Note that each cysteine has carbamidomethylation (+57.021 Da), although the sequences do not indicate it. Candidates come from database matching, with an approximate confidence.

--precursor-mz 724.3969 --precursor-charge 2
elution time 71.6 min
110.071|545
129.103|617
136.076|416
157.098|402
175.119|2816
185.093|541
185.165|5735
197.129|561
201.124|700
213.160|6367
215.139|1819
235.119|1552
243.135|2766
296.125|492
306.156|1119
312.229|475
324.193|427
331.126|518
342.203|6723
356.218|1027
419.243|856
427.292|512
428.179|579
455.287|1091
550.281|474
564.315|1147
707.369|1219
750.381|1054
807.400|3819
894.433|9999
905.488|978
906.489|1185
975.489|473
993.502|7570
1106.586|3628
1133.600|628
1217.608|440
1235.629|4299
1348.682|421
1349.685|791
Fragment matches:
- 175.119: y_1
- 185.165: a_2
- 213.160: b_2
- 215.139: int LE-CO
- 243.135: int LE
- 324.193: b_3-H2O
- 331.126: int SGGE
- 342.203: b_3
- 356.218: int LEI
- 427.292: a_4
- 455.287: b_4
- 564.315: y_4
- 750.381: y_6
- 807.400: y_7
- 894.433: y_8
- 975.489: y_9-H2O
- 993.502: y_9
- 1106.586: y_10
- 1217.608: y_11-H2O
- 1235.629: y_11
Peptide: VLEIVSGGELFER
Match confidence: 99%
Next best: -
Modified residues: none; Elemental formula: C65H106N16O21; Error: +5.1 ppm; Protein: Myosin light chain kinase, smooth muscle (MYLK, Q15746); Organism: Homo sapiens; Neutral mass: 1446.779 Da; Order not fixed by the main ion series: V1-L2, G8-E9, L10-E12

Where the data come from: Organism(s): Homo sapiens. Sample conditions: clinical group: histologically normal; time: adult; material: urinary bladder; extract: basic reversed-phase peptide fractionation; method: basic reversed-phase fractionation, LTQ Orbitrap Elite; fraction: 19. MS/MS fragmentation: HCD.